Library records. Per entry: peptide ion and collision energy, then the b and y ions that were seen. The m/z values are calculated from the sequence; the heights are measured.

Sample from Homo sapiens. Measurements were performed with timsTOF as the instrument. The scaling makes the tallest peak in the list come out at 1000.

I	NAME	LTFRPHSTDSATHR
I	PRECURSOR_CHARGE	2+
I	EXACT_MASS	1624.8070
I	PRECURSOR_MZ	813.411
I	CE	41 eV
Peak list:
484.263 : 345 y(4)
518.309 : 823 b(4)
571.295 : 1000 y(5)
686.322 : 221 y(6)
874.401 : 239 y(8)
1108.513 : 80 y(10)
$$$$

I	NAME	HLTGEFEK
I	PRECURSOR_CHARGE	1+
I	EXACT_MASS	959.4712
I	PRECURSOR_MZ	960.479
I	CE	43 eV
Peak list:
538.262 : 137 b(5)
552.266 : 671 y(4)
609.288 : 849 y(5)
685.330 : 1000 b(6)
710.336 : 877 y(6)
814.373 : 164 b(7)
823.420 : 425 y(7)
$$$$

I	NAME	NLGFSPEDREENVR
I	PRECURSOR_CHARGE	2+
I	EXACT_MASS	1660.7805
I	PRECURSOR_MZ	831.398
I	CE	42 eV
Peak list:
285.156 : 654 b(3)
388.230 : 492 y(3)
519.256 : 362 b(5)
646.315 : 662 y(5)
802.417 : 1000 y(6)
860.378 : 400 b(8)
917.444 : 354 y(7)
1143.539 : 154 y(9)
1230.571 : 292 y(10)
1274.565 : 446 b(11)
1388.608 : 192 b(12)
$$$$

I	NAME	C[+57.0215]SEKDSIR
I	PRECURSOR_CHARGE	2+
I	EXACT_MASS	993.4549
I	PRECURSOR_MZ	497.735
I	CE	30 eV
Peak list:
375.235 : 1000 y(3)
490.262 : 708 y(4)
618.357 : 584 y(5)
620.234 : 921 b(5)
707.266 : 674 b(6)
747.400 : 551 y(6)
834.432 : 472 y(7)
$$$$

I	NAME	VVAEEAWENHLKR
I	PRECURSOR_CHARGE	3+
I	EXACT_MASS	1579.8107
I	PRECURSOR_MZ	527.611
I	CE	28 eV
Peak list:
416.298 : 551 y(3)
491.764 : 619 y(7)^2
527.283 : 924 y(8)^2
553.357 : 687 y(4)
591.804 : 873 y(9)^2
656.326 : 831 y(10)^2
667.400 : 644 y(5)
691.844 : 1000 y(11)^2
741.378 : 186 y(12)^2
796.442 : 153 y(6)
982.522 : 585 y(7)
1053.559 : 449 y(8)
1182.601 : 449 y(9)
$$$$

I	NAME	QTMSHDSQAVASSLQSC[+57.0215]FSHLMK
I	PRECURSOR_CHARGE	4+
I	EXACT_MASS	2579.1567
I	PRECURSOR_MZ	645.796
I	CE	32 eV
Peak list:
278.153 : 1000 y(2)
391.237 : 357 y(3)
458.185 : 413 b(8)^2
493.703 : 615 b(9)^2
528.296 : 145 y(4)
569.263 : 860 y(9)^2
578.756 : 380 b(11)^2
615.328 : 575 y(5)
669.321 : 296 y(11)^2
700.272 : 335 b(6)
712.837 : 436 y(12)^2
748.355 : 134 y(13)^2
762.397 : 279 y(6)
787.304 : 145 b(7)
797.889 : 330 y(14)^2
897.437 : 648 y(16)^2
915.362 : 251 b(8)
922.427 : 145 y(7)
986.400 : 374 b(9)
1009.459 : 324 y(8)
1137.518 : 620 y(9)
1250.602 : 184 y(10)
$$$$

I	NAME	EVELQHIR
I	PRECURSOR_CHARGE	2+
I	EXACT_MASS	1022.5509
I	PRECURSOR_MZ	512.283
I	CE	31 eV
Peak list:
288.203 : 768 y(2)
358.161 : 669 b(3)
425.262 : 747 y(3)
471.245 : 479 b(4)
553.320 : 810 y(4)
599.304 : 190 b(5)
666.405 : 1000 y(5)
795.447 : 423 y(6)
$$$$

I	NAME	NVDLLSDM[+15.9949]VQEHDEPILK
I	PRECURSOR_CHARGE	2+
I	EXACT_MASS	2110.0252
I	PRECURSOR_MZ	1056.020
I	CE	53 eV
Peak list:
214.119 : 441 b(2)
260.197 : 669 y(2)
329.146 : 393 b(3)
442.230 : 579 b(4)
470.334 : 455 y(4)
555.314 : 1000 b(5)
599.376 : 565 y(5)
714.403 : 166 y(6)
757.373 : 531 b(7)
851.462 : 572 y(7)
980.505 : 579 y(8)
1003.477 : 179 b(9)
1469.694 : 421 y(12)
1556.726 : 455 y(13)
$$$$

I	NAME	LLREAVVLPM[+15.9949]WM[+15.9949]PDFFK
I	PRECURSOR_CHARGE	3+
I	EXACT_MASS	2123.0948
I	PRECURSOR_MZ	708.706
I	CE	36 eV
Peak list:
391.250 : 832 b(7)^2
583.356 : 721 b(5)
672.312 : 1000 y(10)^2
682.425 : 192 b(6)
721.846 : 610 y(11)^2
771.380 : 494 y(12)^2
781.493 : 302 b(7)
949.471 : 384 y(15)^2
1006.013 : 198 y(16)^2
$$$$

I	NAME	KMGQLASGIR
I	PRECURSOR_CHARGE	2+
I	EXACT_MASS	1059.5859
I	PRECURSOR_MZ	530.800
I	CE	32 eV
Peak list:
288.203 : 727 y(2)
432.257 : 938 y(4)
503.294 : 758 y(5)
616.378 : 539 y(6)
716.376 : 344 b(7)
744.436 : 383 y(7)
801.458 : 1000 y(8)
886.482 : 594 b(9)
932.498 : 328 y(9)
$$$$

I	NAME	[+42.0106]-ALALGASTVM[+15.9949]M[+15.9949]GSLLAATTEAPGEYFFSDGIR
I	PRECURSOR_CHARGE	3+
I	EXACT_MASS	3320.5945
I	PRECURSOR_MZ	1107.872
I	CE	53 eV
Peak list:
288.203 : 253 y(2)
345.224 : 795 y(3)
547.283 : 566 y(5)
644.304 : 795 y(11)^2
679.822 : 976 y(12)^2
694.352 : 626 y(6)
841.420 : 771 y(7)
1004.484 : 1000 y(8)
1287.600 : 639 y(11)
1689.776 : 699 y(15)
$$$$

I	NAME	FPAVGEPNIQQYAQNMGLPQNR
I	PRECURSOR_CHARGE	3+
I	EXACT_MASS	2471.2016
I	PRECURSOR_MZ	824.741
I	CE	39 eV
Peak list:
257.640 : 465 y(4)^2
289.162 : 450 y(2)
417.220 : 315 y(3)
514.273 : 545 y(4)
601.298 : 390 b(6)
627.357 : 365 y(5)
646.314 : 95 y(11)^2
684.379 : 525 y(6)
710.344 : 205 y(12)^2
812.394 : 280 b(8)
815.419 : 300 y(7)
925.478 : 50 b(9)
929.462 : 1000 y(8)
1053.536 : 235 b(10)
1057.521 : 280 y(9)
1128.558 : 210 y(10)
1181.595 : 215 b(11)
1344.658 : 45 b(12)
$$$$

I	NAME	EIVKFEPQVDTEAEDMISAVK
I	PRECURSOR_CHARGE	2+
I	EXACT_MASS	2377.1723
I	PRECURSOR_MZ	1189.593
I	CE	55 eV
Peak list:
404.250 : 676 y(4)
617.366 : 353 b(5)
648.375 : 794 y(6)
746.408 : 765 b(6)
971.520 : 1000 b(8)
1070.588 : 647 b(9)
1193.572 : 897 y(11)
1407.667 : 706 y(13)
$$$$

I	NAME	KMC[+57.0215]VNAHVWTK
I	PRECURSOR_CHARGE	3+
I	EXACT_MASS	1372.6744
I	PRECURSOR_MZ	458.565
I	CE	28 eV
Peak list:
420.173 : 643 b(3)
428.227 : 490 y(7)^2
434.240 : 1000 y(3)
533.308 : 497 y(4)
557.777 : 437 y(9)^2
670.367 : 73 y(5)
704.322 : 219 b(6)
940.449 : 417 b(8)
954.516 : 166 y(8)
$$$$